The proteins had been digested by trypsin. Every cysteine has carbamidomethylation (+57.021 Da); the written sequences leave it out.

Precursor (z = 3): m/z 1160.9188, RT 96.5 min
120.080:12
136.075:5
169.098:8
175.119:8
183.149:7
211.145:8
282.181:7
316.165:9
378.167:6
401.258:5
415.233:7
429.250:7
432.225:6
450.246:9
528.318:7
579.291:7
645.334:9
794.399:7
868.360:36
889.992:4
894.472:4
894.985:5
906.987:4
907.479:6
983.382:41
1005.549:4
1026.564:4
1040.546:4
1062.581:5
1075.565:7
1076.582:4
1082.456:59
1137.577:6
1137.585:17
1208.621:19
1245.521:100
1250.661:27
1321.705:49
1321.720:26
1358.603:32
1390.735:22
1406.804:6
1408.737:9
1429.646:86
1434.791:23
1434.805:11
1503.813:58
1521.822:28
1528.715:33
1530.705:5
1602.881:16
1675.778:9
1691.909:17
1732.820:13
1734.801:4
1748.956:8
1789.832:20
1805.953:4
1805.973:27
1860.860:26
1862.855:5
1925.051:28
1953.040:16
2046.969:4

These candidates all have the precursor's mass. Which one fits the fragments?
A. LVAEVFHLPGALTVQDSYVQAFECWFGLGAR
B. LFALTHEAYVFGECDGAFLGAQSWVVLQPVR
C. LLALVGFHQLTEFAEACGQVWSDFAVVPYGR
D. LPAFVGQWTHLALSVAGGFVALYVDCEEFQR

LPAFVGQWTHLALSVAGGFVALYVDCEEFQR (D). b and y ions that find a matching peak: 1 for A, 1 for B, 1 for C and 29 for D.

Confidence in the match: 99%
Fragment assignments:
ion	m/z
y1	175.119
y3	450.246
y4	579.291
y6	868.360
y7	983.382
y8	1082.456
y9	1245.521
y10	1358.603
y11	1429.646
y12	1528.715
y13	1675.778
y14	1732.820
y15	1789.832
y16	1860.860
y18	2046.969
b2	211.145
b3	282.181
b4	429.250
b5	528.318
b10	1137.585
b11	1250.661
b12	1321.705
b13	1434.791
b14	1521.822
b16	1691.909
b17	1748.956
b18	1805.973
b19	1953.040
b20²⁺	1026.564
b14-H2O	1503.813
b15-H2O	1602.881
b18-H2O²⁺	894.472
b18-NH3²⁺	894.985
a2	183.149
a4	401.258
a13	1406.804
a19	1925.051
int. PA	169.098
int. PAF	316.165
int. YVD	378.167
int. PAFV	415.233
int. FVGQ	432.225
Imm-F	120.080
Imm-Y	136.075